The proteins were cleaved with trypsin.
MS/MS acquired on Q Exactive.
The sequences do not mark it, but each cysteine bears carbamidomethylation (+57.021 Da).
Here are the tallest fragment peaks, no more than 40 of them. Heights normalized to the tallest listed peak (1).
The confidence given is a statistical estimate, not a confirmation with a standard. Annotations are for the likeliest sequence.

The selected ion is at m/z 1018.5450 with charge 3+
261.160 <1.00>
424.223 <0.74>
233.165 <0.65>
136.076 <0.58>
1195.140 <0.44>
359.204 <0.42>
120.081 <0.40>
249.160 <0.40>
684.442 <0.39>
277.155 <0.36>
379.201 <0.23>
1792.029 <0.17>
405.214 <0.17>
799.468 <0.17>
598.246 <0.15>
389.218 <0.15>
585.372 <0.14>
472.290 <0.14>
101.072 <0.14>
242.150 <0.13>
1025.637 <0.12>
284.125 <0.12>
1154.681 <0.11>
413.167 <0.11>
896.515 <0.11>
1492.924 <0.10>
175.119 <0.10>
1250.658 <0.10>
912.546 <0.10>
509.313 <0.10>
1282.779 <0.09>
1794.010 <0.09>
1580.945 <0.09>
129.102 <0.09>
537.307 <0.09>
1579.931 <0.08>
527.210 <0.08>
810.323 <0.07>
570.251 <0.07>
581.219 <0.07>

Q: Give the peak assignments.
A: 101.07 -> immonium Q; 120.08 -> immonium F; 136.08 -> immonium Y; 175.12 -> y1; 233.17 -> a2; 242.15 -> int. LQ; 249.16 -> int. LY-CO; 261.16 -> b2; 277.16 -> int. LY; 284.13 -> int. PGE; 359.20 -> y3; 405.21 -> int. YLQ; 413.17 -> int. PGEE; 424.22 -> b3; 472.29 -> y4; 509.31 -> a4; 527.21 -> int. PGEEN; 537.31 -> b4; 585.37 -> y5; 598.25 -> int. PGEENA; 684.44 -> y6; 799.47 -> y7; 896.52 -> y16++; 912.55 -> y8; 1025.64 -> y9; 1154.68 -> y10; 1195.14 -> y22++; 1250.66 -> y23-NH3++; 1282.78 -> y11; 1492.92 -> y13; 1579.93 -> y14; 1580.95 -> y14 isotope; 1792.03 -> y16

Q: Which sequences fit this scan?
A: FLYLQPGEENAPDSPIKELLDVLLPSR (confident)

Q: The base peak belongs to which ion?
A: Peak at m/z 261.160, assigned b2: the first 2 residues (FL), charge 1+.

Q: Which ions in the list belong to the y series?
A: y1, y3, y4, y5, y6, y7, y8, y9, y10, y11, y13, y14, y16 and y22.